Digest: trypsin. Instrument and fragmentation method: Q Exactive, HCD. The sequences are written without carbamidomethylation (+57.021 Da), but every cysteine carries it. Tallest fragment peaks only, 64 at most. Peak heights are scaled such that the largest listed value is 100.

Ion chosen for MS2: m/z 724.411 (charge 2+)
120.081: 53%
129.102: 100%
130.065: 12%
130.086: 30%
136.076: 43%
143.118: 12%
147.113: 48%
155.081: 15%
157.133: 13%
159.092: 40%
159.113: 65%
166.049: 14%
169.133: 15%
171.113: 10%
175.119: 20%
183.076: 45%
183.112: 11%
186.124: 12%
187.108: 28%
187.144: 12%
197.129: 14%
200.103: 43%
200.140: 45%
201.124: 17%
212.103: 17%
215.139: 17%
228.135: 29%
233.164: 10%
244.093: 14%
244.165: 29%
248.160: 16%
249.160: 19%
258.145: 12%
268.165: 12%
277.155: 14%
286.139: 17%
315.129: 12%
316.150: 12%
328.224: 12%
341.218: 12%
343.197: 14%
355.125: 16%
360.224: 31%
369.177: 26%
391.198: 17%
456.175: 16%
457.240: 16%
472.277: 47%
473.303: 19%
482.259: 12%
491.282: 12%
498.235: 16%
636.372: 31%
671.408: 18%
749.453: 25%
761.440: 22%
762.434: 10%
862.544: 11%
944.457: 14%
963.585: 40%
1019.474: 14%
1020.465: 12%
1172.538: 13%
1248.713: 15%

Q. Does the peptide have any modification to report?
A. None.

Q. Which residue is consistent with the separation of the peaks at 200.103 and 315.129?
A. gap=115.026; residue=aspartate (D); residue mass=115.027

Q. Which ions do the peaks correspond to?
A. 147.113 y(1), 360.224 y(3), 473.303 y(4), 636.372 y(5), 749.453 y(6), 862.544 y(7), 963.585 y(8), 1248.713 y(11), 200.103 b(2), 315.129 b(3), 129.102 y(1)-H2O, 130.086 y(1)-NH3, 343.197 y(3)-NH3, 183.076 b(2)-NH3, 355.125 b(4)-NH3, 286.139 internal DGI, 328.224 internal ITI, 391.198 internal YLN, 136.076 Imm-Y

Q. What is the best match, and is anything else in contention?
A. AQDGITIIYLNVK, probability 99%

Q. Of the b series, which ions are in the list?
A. b2 and b3.

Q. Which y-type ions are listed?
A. y1, y3, y4, y5, y6, y7, y8 and y11.

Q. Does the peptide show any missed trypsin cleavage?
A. No, none.

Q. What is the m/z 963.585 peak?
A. m/z 963.585 is y(8): the last 8 residues (TIIYLNVK), charge 1+.